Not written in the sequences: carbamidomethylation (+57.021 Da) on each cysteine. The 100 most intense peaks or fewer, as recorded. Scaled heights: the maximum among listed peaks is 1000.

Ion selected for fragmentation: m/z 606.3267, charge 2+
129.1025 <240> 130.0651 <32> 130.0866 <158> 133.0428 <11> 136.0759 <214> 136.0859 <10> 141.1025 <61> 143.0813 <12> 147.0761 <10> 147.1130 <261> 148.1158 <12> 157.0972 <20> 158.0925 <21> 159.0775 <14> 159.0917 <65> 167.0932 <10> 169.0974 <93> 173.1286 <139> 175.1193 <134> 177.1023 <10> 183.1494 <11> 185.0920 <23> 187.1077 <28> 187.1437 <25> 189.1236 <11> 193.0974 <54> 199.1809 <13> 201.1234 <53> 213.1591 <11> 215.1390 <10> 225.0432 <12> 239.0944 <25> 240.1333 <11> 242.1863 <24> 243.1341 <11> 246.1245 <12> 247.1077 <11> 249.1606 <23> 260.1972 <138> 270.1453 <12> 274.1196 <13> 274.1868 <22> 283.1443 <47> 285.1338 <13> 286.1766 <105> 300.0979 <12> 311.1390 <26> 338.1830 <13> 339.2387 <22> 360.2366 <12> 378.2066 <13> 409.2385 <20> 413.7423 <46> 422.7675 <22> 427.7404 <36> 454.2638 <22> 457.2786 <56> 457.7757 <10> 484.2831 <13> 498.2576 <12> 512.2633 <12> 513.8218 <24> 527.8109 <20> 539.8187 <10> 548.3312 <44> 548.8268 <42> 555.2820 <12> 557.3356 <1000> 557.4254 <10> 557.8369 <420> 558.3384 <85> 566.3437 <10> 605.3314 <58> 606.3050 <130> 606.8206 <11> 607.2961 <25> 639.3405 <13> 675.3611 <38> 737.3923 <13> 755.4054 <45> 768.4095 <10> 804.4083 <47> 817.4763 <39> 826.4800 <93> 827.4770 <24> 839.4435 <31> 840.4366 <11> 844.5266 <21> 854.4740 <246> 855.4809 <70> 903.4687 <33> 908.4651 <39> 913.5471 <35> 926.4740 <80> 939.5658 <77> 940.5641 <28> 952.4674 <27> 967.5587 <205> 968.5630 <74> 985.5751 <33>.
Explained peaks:
y2 189.1236
y3 286.1766
b3 339.2387
b4 454.2638
b7 768.4095
b8 839.4435
b9 926.4740
b10++ 512.2633
b9-H2O 908.4651
imm. W 159.0917
Leading candidate: KPIDWGAASPAV
Probability: 70%
Other candidates: -
Measured neutral mass: 1210.639 Da

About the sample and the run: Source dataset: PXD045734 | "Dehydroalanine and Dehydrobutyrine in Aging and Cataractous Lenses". Species: Homo sapiens. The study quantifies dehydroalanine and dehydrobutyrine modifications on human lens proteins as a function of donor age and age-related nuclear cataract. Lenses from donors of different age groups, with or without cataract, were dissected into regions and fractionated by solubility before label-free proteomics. Digestion protease: trypsin. The spectra come from Q Exactive, and fragmentation was by HCD.